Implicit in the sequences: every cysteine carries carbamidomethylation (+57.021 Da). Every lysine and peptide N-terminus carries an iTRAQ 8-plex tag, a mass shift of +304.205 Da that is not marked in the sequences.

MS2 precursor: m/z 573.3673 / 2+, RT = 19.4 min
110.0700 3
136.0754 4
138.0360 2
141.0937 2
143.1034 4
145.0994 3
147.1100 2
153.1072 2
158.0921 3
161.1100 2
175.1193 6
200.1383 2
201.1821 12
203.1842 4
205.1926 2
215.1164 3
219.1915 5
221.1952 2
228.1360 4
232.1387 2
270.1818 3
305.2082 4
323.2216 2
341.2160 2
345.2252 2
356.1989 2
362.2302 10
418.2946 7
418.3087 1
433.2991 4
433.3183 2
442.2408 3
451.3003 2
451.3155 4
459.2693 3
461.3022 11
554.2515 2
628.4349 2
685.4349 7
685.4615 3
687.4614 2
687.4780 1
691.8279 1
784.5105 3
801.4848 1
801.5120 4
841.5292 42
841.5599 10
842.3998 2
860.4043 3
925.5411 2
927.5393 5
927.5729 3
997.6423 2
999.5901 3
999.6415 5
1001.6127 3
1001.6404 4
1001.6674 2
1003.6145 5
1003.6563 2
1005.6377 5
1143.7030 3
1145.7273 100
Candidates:
#1 GVLINIGR [99%]
Modifications: only the fixed ones
Molecular formula: C44[13C]7H92N15[15N]O13
Calculated mass: 1144.7235 Da
Precursor mass error: -3.0 ppm
Explained intensity: 46%
Bonds covered: 6 of 7
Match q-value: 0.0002
Interpreted peaks:
precursor 1145.7273
b2 461.3022
b1 362.2302
y6 685.4349
y1 175.1193
a2 433.2991
b5 801.5120
y2-17 215.1164
y4 459.2693
y1-17 158.0921
y7 784.5105
y4-17 442.2408
y3 345.2252
y2 232.1387
b4 687.4780

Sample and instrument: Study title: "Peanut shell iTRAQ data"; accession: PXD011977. The sample comes from Arachis hypogaea. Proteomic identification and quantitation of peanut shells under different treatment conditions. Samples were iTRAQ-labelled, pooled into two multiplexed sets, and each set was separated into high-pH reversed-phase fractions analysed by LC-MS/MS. Experimental condition: run type: fraction series; material: shell; extract: high-pH reversed-phase peptide fraction; itraq channels: mixed treatment conditions. Proteolysis: trypsin. The instrument was TripleTOF 5600.